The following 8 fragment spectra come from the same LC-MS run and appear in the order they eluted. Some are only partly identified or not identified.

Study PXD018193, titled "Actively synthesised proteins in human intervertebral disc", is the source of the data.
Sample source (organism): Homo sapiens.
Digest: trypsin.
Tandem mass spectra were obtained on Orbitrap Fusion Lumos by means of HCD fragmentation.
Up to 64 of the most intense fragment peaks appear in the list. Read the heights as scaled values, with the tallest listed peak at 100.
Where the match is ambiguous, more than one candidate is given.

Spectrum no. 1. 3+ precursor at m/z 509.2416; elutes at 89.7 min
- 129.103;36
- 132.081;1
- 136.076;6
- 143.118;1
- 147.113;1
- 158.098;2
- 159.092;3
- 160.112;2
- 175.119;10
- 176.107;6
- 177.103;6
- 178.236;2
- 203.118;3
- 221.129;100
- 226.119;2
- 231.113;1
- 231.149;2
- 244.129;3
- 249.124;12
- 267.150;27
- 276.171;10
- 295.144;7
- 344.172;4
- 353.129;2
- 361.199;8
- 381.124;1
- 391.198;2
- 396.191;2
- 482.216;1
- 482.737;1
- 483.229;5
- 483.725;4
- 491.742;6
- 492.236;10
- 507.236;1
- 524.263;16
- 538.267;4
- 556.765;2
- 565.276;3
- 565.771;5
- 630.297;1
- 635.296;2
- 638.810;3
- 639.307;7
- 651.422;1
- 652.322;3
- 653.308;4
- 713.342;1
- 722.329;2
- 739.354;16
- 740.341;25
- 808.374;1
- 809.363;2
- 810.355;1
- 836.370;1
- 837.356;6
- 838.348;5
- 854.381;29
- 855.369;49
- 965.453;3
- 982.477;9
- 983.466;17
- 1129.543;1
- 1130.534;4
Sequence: TFFFKDSQ(deam)YWR [95%]
Formula: C75H96N16O19 | Monoisotopic mass: 1524.7038 Da | Intensity explained: 71% | Backbone bonds with an ion: 9 of 10 | Order taken from the database: T1-F2
Identified fragments: 136.076 [imm. Y], 159.092 [imm. W], 175.119 [y(1)], 221.129 [a(2)], 231.113 [b(2)-H2O], 244.129 [int(KD)], 249.124 [b(2)], 267.150 [int(FF-CO)], 276.171 [int(FK)], 295.144 [int(FF)], 344.172 [y(2)-NH3], 361.199 [y(2)], 391.198 [int(FKD)], 396.191 [b(3)], 483.229 [y(7)-H2O(2+)], 483.725 [y(7)-NH3(2+)], 492.236 [y(7)(2+)], 507.236 [y(3)-NH3], 524.263 [y(3)], 538.267 [int(FFKD)], 556.765 [y(8)-H2O(2+)], 565.771 [y(8)(2+)], 630.297 [y(9)-H2O(2+)], 635.296 [y(4)-H2O], 639.307 [y(9)(2+)], 653.308 [y(4)], 722.329 [y(5)-H2O], 740.341 [y(5)], 837.356 [y(6)-H2O], 838.348 [y(6)-NH3], 855.369 [y(6)], 965.453 [y(7)-H2O], 983.466 [y(7)], 1130.534 [y(8)]

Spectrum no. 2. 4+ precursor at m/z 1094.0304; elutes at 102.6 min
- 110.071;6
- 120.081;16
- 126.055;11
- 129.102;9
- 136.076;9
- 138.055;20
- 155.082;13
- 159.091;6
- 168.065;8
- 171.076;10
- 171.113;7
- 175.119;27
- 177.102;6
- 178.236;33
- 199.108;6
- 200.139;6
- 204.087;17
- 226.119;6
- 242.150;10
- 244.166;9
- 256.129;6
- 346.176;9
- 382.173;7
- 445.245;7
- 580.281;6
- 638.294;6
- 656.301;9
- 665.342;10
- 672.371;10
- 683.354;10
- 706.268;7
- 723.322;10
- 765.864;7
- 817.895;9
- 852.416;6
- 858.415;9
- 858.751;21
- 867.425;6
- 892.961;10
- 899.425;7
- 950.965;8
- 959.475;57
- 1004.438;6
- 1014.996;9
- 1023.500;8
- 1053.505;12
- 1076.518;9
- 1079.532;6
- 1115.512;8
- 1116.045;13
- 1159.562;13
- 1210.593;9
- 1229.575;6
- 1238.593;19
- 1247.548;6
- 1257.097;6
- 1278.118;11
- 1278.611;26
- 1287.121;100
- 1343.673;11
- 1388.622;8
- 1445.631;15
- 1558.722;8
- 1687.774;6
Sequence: TPFVTHPGYDTGN(deam)GIQLPGTSGQQPSVGQQMIFEEHGFRR at M+1 [90%]
Formula: C192H287N55O61S | Monoisotopic mass: 4371.0767 Da | Intensity explained: 66% | Backbone bonds with an ion: 19 of 39 | Order taken from the database: T1-P2, T5-H6, P7-D10, T11-N13, G19-T20, G22-Q23, P25-S26, G28-E35, H36-R39
Identified fragments: 110.071 [imm. H], 120.081 [imm. F], 136.076 [imm. Y], 155.082 [int(PG)], 171.113 [a(2)], 175.119 [y(1)], 199.108 [b(2)], 226.119 [int(QP)], 242.150 [int(IQ)], 256.129 [int(PGT)], 346.176 [b(3)], 445.245 [b(4)], 665.342 [b(6)-H2O], 672.371 [y(5)], 683.354 [b(6)], 723.322 [b(14)(2+)], 817.895 [y(13)(2+)], 858.415 [y(23)(3+)], 858.751 [y(23)(3+) M+1], 867.425 [y(14)(2+)], 950.965 [y(16)-NH3(2+)], 959.475 [y(16)(2+)], 1014.996 [y(17)-NH3(2+)], 1023.500 [y(17)(2+)], 1115.512 [b(10)], 1116.045 [y(19)(2+)], 1159.562 [y(20)(2+)], 1238.593 [y(22)(2+)], 1278.118 [y(23)-H2O(2+)], 1278.611 [y(23)-NH3(2+)], 1287.121 [y(23)(2+)], 1343.673 [y(24)(2+)], 1388.622 [b(13)], 1445.631 [b(14)], 1558.722 [b(15)]

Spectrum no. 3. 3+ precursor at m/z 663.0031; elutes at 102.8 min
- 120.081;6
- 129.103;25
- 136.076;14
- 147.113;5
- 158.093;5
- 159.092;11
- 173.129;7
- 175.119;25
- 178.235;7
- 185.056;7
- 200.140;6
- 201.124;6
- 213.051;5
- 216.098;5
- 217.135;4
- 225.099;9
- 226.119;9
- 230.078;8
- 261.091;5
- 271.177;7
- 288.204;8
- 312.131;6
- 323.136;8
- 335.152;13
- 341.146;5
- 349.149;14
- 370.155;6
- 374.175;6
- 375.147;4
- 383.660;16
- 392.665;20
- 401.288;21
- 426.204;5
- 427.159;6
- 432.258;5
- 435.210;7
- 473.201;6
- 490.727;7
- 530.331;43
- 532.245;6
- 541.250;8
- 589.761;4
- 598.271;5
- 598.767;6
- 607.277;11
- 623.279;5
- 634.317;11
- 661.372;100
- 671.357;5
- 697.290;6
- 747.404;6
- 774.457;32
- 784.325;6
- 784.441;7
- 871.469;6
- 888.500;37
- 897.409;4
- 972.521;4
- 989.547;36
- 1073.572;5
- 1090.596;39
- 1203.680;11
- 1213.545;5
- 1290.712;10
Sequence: NN(deam)KDSHSLTTNIMEILR [70%]; alternatively N(deam)NKDSHSLTTNIMEILR [30%]
Positional isomers that this scan does not fully resolve.
Identified fragments for the leading candidate: 158.093 [y(1)-NH3], 173.129 [int(SL-CO)], 175.119 [y(1)], 201.124 [int(SL)], 213.051 [b(2)-NH3], 216.098 [int(TN)], 225.099 [int(SH)], 230.078 [b(2)], 261.091 [int(ME)], 271.177 [y(2)-NH3], 288.204 [y(2)], 312.131 [int(SHS)], 341.146 [b(3)-NH3], 349.149 [b(6)(2+)], 374.175 [int(IME)], 383.660 [b(7)-H2O(2+)], 392.665 [b(7)(2+)], 401.288 [y(3)], 427.159 [int(DSHS)], 473.201 [b(4)], 490.727 [b(9)-H2O(2+)], 530.331 [y(4)], 541.250 [b(10)-H2O(2+)], 598.271 [b(11)-H2O(2+)], 598.767 [b(11)-NH3(2+)], 607.277 [b(11)(2+)], 661.372 [y(5)], 697.290 [b(6)], 774.457 [y(6)], 784.325 [b(7)], 871.469 [y(7)-NH3], 888.500 [y(7)], 897.409 [b(8)], 972.521 [y(8)-NH3], 989.547 [y(8)], 1073.572 [y(9)-NH3], 1090.596 [y(9)], 1203.680 [y(10)], 1213.545 [b(11)], 1290.712 [y(11)]

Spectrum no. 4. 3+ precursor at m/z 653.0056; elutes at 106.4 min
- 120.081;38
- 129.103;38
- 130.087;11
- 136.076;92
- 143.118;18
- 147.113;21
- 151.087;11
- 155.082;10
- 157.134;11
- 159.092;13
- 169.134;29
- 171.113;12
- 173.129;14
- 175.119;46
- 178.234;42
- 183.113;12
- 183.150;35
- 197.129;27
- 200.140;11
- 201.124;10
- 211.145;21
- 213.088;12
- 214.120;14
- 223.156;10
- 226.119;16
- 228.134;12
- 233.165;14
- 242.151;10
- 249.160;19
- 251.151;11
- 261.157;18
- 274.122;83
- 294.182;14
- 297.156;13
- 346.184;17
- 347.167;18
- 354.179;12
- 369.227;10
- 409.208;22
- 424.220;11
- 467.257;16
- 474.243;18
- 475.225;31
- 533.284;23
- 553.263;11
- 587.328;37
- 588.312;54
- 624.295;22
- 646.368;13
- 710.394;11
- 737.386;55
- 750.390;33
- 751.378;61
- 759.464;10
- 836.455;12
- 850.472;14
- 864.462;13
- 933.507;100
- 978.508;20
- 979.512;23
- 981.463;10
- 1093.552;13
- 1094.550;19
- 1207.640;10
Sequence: IPPVNTN(deam)LENLYLQGN(deam)R [45%]; alternatively IPPVNTN(deam)LENLYLQ(deam)GNR [20%]; alternatively IPPVN(deam)TNLENLYLQGN(deam)R [20%]; alternatively IPPVN(deam)TNLENLYLQ(deam)GNR [10%]
Positional isomers that this scan does not fully resolve.
Identified fragments for the leading candidate: 136.076 [imm. Y], 175.119 [y(1)], 183.150 [a(2)], 211.145 [b(2)], 294.182 [int(PPV)], 347.167 [y(3)], 424.220 [y(7)-NH3(2+)], 475.225 [y(4)], 588.312 [y(5)], 737.386 [b(7)], 751.378 [y(6)], 850.472 [b(8)], 864.462 [y(7)], 978.508 [y(8)], 979.512 [b(9)], 1093.552 [b(10)]

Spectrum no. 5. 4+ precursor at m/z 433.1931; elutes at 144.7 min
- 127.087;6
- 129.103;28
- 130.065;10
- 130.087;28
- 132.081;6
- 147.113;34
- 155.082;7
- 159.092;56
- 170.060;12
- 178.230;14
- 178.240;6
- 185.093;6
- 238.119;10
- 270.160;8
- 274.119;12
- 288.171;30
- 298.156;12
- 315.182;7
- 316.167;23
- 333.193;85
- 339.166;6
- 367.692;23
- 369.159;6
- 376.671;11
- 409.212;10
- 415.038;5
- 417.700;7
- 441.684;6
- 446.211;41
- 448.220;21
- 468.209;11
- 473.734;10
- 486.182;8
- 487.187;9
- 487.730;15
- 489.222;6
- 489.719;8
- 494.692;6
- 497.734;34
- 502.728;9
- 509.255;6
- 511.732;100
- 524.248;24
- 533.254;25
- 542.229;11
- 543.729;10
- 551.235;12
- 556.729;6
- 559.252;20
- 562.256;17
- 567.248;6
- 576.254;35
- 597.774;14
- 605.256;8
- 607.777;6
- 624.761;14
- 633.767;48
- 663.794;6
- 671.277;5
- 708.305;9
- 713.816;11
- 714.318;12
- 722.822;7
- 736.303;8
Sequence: unknown

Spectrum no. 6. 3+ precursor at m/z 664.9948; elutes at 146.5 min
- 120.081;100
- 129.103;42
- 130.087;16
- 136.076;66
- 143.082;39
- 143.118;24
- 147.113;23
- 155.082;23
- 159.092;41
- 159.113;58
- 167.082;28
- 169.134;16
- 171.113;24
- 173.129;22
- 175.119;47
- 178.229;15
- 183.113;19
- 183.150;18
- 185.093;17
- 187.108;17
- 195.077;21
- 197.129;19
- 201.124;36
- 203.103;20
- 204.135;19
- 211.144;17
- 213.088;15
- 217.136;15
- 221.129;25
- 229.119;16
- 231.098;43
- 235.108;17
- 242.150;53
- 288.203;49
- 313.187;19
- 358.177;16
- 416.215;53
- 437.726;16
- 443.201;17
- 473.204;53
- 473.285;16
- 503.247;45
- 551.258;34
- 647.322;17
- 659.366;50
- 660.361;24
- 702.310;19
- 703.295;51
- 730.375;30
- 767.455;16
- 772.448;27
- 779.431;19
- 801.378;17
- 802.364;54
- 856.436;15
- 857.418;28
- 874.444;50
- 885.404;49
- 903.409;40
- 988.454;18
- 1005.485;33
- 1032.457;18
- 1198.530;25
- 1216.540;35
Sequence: (carb)-VVAEGFDFANGINISPDGK [40%]; alternatively anything else [60%]
Identified fragments: 120.081 [imm. F], 129.103 [y(1)-H2O], 130.087 [y(1)-NH3], 143.082 [b(1)], 147.113 [y(1)], 187.108 [y(2)-NH3], 204.135 [y(2)], 242.150 [b(2)], 313.187 [b(3)], 416.215 [y(4)], 503.247 [y(5)], 730.375 [y(7)]

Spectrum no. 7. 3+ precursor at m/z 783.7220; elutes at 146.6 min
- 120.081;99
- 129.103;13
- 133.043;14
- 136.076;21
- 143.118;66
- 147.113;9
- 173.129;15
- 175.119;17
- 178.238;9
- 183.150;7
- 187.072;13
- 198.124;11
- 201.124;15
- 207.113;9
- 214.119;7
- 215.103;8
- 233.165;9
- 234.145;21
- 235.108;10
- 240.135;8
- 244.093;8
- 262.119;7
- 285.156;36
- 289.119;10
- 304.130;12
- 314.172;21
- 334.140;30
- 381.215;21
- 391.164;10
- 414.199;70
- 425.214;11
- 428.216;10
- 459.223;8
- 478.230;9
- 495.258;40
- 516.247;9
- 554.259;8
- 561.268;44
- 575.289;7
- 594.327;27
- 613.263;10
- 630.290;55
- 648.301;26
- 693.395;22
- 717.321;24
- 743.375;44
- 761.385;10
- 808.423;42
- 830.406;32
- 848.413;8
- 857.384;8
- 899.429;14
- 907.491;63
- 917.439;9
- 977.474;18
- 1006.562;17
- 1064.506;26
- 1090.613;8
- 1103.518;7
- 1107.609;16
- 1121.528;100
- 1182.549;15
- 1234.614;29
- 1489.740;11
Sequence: (cam)-INEFSISSFC(cam)TVVDVVNFSK [75%]; alternatively anything else [25%]
Identified fragments: 120.081 [imm. F], 129.103 [y(1)-H2O], 133.043 [imm. C(cam)], 143.118 [a(1)], 147.113 [y(1)], 173.129 [int(SI-CO)], 201.124 [int(SI)], 207.113 [int(FS-CO)], 214.119 [int(VN)], 215.103 [int(VD)], 234.145 [y(2)], 235.108 [int(FS)], 244.093 [int(NE)], 262.119 [int(NF)], 285.156 [b(2)], 314.172 [int(VVD)], 381.215 [y(3)], 391.164 [int(NEF)], 414.199 [b(3)], 428.216 [int(DVVN)], 478.230 [y(4)-NH3], 495.258 [y(4)], 561.268 [b(4)], 594.327 [y(5)], 630.290 [b(5)-H2O], 648.301 [b(5)], 693.395 [y(6)], 743.375 [b(6)-H2O], 761.385 [b(6)], 808.423 [y(7)], 830.406 [b(7)-H2O], 848.413 [b(7)], 907.491 [y(8)], 917.439 [b(8)-H2O], 1006.562 [y(9)], 1064.506 [b(9)-H2O], 1107.609 [y(10)]

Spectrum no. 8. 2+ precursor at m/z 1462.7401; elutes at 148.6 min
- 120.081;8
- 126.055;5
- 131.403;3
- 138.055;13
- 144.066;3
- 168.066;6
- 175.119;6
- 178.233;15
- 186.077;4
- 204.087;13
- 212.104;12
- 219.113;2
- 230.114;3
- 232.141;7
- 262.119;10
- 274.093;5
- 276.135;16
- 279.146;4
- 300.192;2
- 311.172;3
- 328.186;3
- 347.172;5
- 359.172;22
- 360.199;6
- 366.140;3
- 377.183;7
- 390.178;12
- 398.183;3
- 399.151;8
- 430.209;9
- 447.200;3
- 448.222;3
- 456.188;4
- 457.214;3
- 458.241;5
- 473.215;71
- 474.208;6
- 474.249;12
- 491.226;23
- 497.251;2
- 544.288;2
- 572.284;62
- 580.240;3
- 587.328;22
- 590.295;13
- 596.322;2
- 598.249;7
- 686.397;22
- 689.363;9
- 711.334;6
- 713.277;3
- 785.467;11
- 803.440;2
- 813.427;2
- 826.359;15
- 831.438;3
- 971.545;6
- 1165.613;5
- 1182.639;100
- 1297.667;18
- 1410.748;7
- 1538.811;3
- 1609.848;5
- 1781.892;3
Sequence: (carb)-AFQTVVLDPEGDAQIDPNWVVLNQGR [90%]
Formula: C129H198N36O42 | Monoisotopic mass: 2923.4464 Da | Intensity explained: 77% | Backbone bonds with an ion: 18 of 25 | Order taken from the database: A1-F2, L7-E10, G11-D12, P17-N18, L22-N23
Identified fragments: 120.081 [imm. F], 175.119 [y(1)], 212.104 [int(PN)], 230.114 [int(QT)], 232.141 [y(2)], 262.119 [b(2)], 276.135 [int(FQ)], 300.192 [int(TVV)], 328.186 [int(VLD)], 359.172 [int(FQT-H2O)], 360.199 [y(3)], 377.183 [int(FQT)], 390.178 [b(3)], 398.183 [int(PNW)], 399.151 [int(DPEG)], 457.214 [y(4)-NH3], 473.215 [b(4)-H2O], 491.226 [b(4)], 497.251 [int(PNWV)], 572.284 [b(5)-H2O], 587.328 [y(5)], 590.295 [b(5)], 596.322 [int(PNWVV)], 598.249 [int(PEGDAQ)], 686.397 [y(6)], 689.363 [b(6)], 785.467 [y(7)], 971.545 [y(8)], 1165.613 [y(10)-NH3], 1182.639 [y(10)], 1297.667 [y(11)], 1410.748 [y(12)], 1538.811 [y(13)], 1609.848 [y(14)], 1781.892 [y(16)]